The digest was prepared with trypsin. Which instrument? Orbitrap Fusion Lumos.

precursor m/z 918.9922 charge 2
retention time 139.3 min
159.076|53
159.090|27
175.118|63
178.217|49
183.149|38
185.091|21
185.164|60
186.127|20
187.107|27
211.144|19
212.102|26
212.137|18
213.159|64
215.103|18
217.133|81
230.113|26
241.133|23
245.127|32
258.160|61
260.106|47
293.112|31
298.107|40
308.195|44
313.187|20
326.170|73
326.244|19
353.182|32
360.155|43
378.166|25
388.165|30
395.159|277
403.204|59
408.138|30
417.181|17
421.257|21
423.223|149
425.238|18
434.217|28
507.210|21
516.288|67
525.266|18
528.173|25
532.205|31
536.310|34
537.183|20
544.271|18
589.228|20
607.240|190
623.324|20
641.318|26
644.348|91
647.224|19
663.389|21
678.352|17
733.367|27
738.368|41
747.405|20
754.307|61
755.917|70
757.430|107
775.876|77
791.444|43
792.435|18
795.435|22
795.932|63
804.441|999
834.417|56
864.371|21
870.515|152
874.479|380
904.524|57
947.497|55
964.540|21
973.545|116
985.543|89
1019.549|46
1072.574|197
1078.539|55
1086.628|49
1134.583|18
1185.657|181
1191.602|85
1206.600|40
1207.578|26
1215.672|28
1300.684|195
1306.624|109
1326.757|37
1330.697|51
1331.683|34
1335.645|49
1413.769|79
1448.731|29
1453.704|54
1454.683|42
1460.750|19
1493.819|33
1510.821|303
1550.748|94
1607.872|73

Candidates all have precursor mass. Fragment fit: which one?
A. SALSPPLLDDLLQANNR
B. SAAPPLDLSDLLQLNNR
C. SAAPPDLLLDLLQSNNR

B fits best.

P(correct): 99%
Marked peaks: 159.076 -> b(2), 175.118 -> y(1), 183.149 -> internal PL-CO, 211.144 -> internal PL, 212.102 -> b(3)-H2O, 230.113 -> b(3), 308.195 -> internal PPL, 326.170 -> internal PLD, 403.204 -> y(3), 423.223 -> internal PPLD, 516.288 -> y(4), 536.310 -> internal PPLDL, 644.348 -> y(5), 747.405 -> b(8)-H2O, 755.917 -> y(13)²⁺, 757.430 -> y(6), 795.435 -> y(14)-H2O²⁺, 795.932 -> y(14)-NH3²⁺, 804.441 -> y(14)²⁺, 870.515 -> y(7), 985.543 -> y(8), 1072.574 -> y(9), 1185.657 -> y(10), 1300.684 -> y(11), 1413.769 -> y(12), 1510.821 -> y(13), 1607.872 -> y(14)